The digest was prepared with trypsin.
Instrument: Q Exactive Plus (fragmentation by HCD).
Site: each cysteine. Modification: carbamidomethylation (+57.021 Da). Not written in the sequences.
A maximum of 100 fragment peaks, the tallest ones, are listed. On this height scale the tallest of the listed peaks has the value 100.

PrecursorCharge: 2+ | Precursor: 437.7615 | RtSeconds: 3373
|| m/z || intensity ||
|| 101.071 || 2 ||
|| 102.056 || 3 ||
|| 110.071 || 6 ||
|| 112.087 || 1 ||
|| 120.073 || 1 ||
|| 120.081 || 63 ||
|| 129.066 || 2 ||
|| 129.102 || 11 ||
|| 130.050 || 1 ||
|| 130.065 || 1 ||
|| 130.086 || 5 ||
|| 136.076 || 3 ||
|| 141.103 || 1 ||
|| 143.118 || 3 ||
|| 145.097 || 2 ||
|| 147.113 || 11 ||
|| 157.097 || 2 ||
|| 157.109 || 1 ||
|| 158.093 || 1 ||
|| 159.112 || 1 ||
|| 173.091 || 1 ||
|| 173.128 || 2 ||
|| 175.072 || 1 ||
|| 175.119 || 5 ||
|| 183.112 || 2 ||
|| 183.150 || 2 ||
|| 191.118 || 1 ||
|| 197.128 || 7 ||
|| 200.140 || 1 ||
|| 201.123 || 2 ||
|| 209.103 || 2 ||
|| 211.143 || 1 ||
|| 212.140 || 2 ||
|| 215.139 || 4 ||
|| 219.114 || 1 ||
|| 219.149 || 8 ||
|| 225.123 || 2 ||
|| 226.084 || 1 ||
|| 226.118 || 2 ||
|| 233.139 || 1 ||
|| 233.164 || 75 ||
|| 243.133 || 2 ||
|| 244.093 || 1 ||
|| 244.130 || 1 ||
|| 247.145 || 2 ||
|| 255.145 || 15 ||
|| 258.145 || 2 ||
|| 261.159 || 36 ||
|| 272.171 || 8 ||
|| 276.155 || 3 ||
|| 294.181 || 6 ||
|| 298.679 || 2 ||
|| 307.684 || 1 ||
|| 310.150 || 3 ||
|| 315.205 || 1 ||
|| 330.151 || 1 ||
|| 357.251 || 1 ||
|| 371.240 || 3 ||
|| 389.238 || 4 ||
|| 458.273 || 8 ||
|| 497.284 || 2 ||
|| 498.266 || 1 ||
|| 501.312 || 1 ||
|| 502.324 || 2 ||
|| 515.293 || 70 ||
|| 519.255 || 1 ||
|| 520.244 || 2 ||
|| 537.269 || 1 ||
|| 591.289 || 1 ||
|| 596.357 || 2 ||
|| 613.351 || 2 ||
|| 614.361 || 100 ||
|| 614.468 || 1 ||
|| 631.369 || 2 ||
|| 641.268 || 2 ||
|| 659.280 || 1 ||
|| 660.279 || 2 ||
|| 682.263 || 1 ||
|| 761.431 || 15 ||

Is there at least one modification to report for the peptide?
None.

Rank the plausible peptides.
LFVGSVPR, probability 99%

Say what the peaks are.
175.119: y1, 272.171: y2, 371.240: y3, 458.273: y4, 515.293: y5, 614.361: y6, 307.684: y6^2+, 761.431: y7, 261.159: b2, 157.109: y1-H2O, 158.093: y1-NH3, 255.145: y2-NH3, 497.284: y5-H2O, 498.266: y5-NH3, 298.679: y6-H2O^2+, 233.164: a2, 129.102: internal-VG-CO, 157.097: internal-VG, 197.128: internal-VP, 219.149: internal-FV-CO, 226.118: internal-VGS-H2O, 244.130: internal-VGS, 247.145: internal-FV, 112.087: immonium R-NH3, 120.081: immonium F

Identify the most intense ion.
The peak at m/z 614.361 is the ion y6, which here means the last 6 residues (VGSVPR), charge 1+.

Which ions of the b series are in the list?
b2.

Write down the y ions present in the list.
y1, y2, y3, y4, y5, y6 and y7.